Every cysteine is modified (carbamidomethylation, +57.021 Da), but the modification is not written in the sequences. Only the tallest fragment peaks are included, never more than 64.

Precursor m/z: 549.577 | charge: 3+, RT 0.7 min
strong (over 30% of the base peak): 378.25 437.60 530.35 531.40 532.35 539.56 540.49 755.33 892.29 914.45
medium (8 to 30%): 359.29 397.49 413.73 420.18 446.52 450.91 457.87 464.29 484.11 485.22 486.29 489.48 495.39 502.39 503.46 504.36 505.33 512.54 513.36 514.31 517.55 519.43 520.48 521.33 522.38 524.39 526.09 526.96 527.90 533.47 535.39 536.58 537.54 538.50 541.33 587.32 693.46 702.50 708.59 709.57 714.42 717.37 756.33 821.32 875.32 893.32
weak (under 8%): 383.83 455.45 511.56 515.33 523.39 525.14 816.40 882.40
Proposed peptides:
1. NEYTDPTAPAEDAPR (prob. 0.99)
Elemental formula: C69H103N19O28
Calculated mass: 1645.7220 Da
Cleavages seen: 6 of 14
Peaks accounted for: y7 2+ = 378.25, y8 2+ = 413.73, b8-H2O 2+ = 437.60, y9 2+ = 464.29, b9 2+ = 495.39, y5 = 587.32, y13 2+ = 702.50, y7 = 755.33, y7 isotope = 756.33, b7 = 821.32, b8 = 892.29, b8 isotope = 893.32

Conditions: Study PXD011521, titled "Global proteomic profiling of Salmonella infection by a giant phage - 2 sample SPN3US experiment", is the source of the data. Digestion enzyme: trypsin. Run on LTQ Orbitrap Velos. Fragment tolerance: 0.5 m/z.